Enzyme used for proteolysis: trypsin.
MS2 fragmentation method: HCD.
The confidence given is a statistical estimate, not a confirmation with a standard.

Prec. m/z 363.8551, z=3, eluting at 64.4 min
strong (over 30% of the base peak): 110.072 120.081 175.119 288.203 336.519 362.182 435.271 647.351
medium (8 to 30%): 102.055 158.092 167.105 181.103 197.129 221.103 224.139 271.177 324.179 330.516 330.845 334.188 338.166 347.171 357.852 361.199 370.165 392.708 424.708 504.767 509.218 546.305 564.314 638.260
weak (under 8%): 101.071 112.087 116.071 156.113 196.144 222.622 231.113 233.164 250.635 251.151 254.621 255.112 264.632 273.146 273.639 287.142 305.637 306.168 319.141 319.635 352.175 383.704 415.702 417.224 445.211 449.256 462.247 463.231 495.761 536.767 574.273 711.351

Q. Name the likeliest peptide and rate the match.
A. QLHM[+15.9949]EFLR (99%)

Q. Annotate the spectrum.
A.
* 175.119 = y1
* 288.203 = y2
* 435.271 = y3
* 564.314 = y4
* 711.351 = y5
* 424.708 = y6(2+)
* 158.092 = y1-17
* 271.177 = y2-17
* 546.305 = y4-18
* 647.351 = y5-64
* 347.171 = y5-18(2+)
* 392.708 = y6-64(2+)
* 415.702 = y6-18(2+)
* 224.139 = b2-18
* 361.199 = b3-18
* 362.182 = b3-17
* 181.103 = b3-18(2+)
* 462.247 = b4-64
* 509.218 = b4-17
* 254.621 = b4-18(2+)
* 255.112 = b4-17(2+)
* 638.260 = b5-17
* 319.141 = b5-18(2+)
* 319.635 = b5-17(2+)
* 101.071 = a1
* 357.852 = prec-18(3+)
* 251.151 = int(LH)
* 102.055 = immonium E
* 110.072 = immonium H
* 112.087 = immonium R-17
* 120.081 = immonium F